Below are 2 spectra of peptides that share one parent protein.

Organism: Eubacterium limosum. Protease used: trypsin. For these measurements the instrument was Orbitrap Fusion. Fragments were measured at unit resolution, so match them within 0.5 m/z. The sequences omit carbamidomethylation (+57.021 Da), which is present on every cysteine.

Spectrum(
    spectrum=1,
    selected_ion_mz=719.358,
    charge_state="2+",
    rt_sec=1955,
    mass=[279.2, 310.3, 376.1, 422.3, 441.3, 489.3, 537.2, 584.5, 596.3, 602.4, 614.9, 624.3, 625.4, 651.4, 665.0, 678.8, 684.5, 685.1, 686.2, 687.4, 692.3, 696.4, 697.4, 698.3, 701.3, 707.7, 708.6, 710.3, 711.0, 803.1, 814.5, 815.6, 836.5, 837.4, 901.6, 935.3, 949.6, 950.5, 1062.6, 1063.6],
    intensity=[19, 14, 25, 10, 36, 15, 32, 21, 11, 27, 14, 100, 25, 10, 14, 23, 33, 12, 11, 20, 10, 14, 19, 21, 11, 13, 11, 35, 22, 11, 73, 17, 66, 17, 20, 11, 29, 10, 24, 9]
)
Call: M[+15.9949]DILLLVSDCSR [very strong, 99%]
Ion assignments:
b3: 376.1
y3: 422.3
b4: 489.3
y4: 537.2
b5: 602.4
y5: 624.3
y5 isotope: 625.4
b6-H2O: 697.4
prec-H2O++: 710.3
b7: 814.5
b7 isotope: 815.6
y7: 836.5
y7 isotope: 837.4
b8: 901.6
y8: 949.6
y8 isotope: 950.5
y9: 1062.6
y9 isotope: 1063.6

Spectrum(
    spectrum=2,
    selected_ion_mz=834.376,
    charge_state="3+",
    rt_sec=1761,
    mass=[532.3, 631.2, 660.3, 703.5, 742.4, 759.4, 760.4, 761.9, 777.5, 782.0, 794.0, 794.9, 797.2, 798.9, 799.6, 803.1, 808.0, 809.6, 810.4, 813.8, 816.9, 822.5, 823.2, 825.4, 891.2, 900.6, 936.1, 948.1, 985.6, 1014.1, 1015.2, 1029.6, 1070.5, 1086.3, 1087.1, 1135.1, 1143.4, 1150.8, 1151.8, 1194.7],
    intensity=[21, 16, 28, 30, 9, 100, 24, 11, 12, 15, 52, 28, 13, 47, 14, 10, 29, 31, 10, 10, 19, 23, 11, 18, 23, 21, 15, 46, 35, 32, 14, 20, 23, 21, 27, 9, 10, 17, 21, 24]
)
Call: LSENYNYVIM[+15.9949]DNEAGMEHISR [strong, 90%] or LSENYNYVIMDNEAGM[+15.9949]EHISR [very weak, 10%]
Ion assignments under the best match:
y12++: 703.5
y14++: 809.6
y15++: 891.2
y8: 900.6
y16++: 948.1
y9 or y17++: 1029.6
y10: 1143.4
y20++: 1194.7

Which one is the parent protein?
AAA family ATPase (B2M23_08370, A0AAC9QU19).

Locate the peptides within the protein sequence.
LSENYNYVIMDNEAGMEHISR (126-146), MDILLLVSDCSR (152-163).

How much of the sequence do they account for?
Residue count: 33 covered of 256 total (13%).